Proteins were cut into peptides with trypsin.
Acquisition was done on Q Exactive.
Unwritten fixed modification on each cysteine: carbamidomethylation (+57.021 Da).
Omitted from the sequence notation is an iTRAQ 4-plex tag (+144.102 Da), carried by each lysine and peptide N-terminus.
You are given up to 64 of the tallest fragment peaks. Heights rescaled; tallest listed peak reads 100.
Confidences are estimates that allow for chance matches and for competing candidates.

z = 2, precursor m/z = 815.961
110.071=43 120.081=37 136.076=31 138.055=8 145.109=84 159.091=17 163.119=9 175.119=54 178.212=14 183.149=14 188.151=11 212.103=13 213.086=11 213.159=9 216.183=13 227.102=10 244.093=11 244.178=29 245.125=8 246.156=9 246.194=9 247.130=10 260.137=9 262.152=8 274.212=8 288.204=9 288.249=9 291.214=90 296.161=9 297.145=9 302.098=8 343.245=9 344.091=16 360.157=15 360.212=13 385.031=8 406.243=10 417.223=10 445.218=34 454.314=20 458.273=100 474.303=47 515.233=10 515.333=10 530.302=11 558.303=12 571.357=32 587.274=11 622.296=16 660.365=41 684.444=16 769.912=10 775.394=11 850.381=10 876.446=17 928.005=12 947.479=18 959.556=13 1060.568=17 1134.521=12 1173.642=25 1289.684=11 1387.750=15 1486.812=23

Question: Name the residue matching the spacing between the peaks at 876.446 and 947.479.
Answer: The gap amounts to 71.033; the matching residue is alanine (A) at residue mass 71.037.

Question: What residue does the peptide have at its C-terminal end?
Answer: That is arginine (R).

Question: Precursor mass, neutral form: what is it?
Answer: 1629.907 Da, calculated as (m/z − 1.00728) × 2.

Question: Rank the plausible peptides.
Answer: VVDLLATDADIVSR
Assignment confidence: confident

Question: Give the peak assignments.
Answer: 145.109 -> intact tag; 175.119 -> y1; 216.183 -> a1; 244.178 -> b1; 245.125 -> y2-NH3; 262.152 -> y2; 302.098 -> internal DAD; 343.245 -> b2; 458.273 -> b3; 474.303 -> y4; 571.357 -> b4; 660.365 -> y6; 684.444 -> b5; 775.394 -> y7; 876.446 -> y8; 947.479 -> y9; 1060.568 -> y10; 1173.642 -> y11; 1387.750 -> y13

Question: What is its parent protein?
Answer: Adenylosuccinate synthetase isozyme 1 (Adss1, P28650), residues 49 to 62.

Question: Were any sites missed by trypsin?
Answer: Count: 0.